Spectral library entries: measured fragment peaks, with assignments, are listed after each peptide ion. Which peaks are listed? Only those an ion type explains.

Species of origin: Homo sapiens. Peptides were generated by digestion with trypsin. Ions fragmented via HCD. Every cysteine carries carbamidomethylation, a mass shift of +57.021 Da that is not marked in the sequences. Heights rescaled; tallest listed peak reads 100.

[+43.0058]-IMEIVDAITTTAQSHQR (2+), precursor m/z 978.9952
104.053:24 (imm. M)
129.102:24 (a1)
157.097:46 (b1)
175.119:7 (y1)
215.103:5 (internal-VD)
260.143:7 (a2)
261.090:64 (internal-ME)
288.138:56 (b2)
374.175:43 (internal-MEI)
417.180:100 (b3)
530.264:32 (b4)
827.408:8 (y7)
928.455:9 (y8)
1029.504:27 (y9)
1142.580:10 (y10)
1213.616:7 (y11)
1328.643:20 (y12)
Est. probability: 99%

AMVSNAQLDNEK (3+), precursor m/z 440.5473
147.113:4 (y1)
159.113:4 (internal-VS-CO)
175.090:40 (a2)
187.108:8 (internal-VS)
200.103:6 (internal-AQ)
202.083:6 (internal-SN)
203.085:36 (b2)
273.119:7 (internal-SNA)
276.156:5 (y2)
301.152:6 (internal-VSN)
302.154:15 (b3)
309.659:6 (y5^2+)
364.683:9 (y6-H2O^2+)
372.188:9 (y3-H2O)
390.198:16 (y3)
400.693:5 (y7-NH3^2+)
485.219:13 (b5-H2O)
488.200:5 (y4-NH3)
503.229:19 (b5)
505.226:62 (y4)
550.768:7 (y10-NH3^2+)
557.240:7 (b6-NH3)
559.281:6 (y10^2+)
574.266:19 (b6)
618.310:100 (y5)
685.299:5 (b7-NH3)
728.360:4 (y6-H2O)
729.343:31 (y6-NH3)
746.369:20 (y6)
817.405:10 (y7)
931.449:9 (y8)
1001.455:5 (y9-NH3)
1018.482:9 (y9)
Est. probability: 99%

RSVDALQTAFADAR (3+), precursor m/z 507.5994
120.081:19 (imm. F)
158.093:4 (y1-NH3)
175.119:12 (y1)
191.118:5 (internal-AF-CO)
219.113:4 (internal-AF)
246.156:84 (y2)
290.148:3 (y5^2+)
321.683:6 (b6^2+)
361.183:10 (y3)
427.230:13 (b8-H2O^2+)
432.220:22 (y4)
441.206:4 (b4-NH3)
458.236:53 (b4)
501.280:4 (a5)
529.273:100 (b5)
579.289:59 (y5)
614.362:21 (a6)
642.357:65 (b6)
650.325:27 (y6)
742.420:5 (a7)
751.372:38 (y7)
770.415:19 (b7)
853.452:8 (b8-H2O)
861.422:6 (y8-H2O)
862.410:8 (y8-NH3)
871.461:3 (b8)
879.431:7 (y8)
942.501:4 (b9)
Est. probability: 99%

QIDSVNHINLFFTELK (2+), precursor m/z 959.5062
110.072:33 (imm. H)
120.081:100 (imm. F)
129.102:61 (y1-H2O)
130.087:38 (y1-NH3)
147.113:64 (y1)
214.155:64 (a2)
225.123:27 (b2-NH3)
231.097:25 (internal-TE)
242.150:22 (b2)
260.197:84 (y2)
339.166:17 (b3-H2O)
371.229:28 (y3-H2O)
389.239:20 (y3)
426.198:26 (b4-H2O)
427.181:20 (b4-NH3)
490.287:51 (y4)
558.794:20 (b10-H2O^2+)
559.292:21 (b10-H2O^2+ isotope)
637.357:40 (y5)
777.355:37 (b7-NH3)
784.425:30 (y6)
794.380:25 (b7)
890.438:26 (b8-NH3)
950.505:21 (parent-H2O^2+)
950.997:62 (parent-NH3^2+)
1004.480:41 (b9-NH3)
1011.551:57 (y8)
1117.565:48 (b10-NH3)
1124.638:34 (y9)
1261.698:24 (y10)
1264.633:33 (b11-NH3)
1375.736:31 (y11)
Est. probability: 99%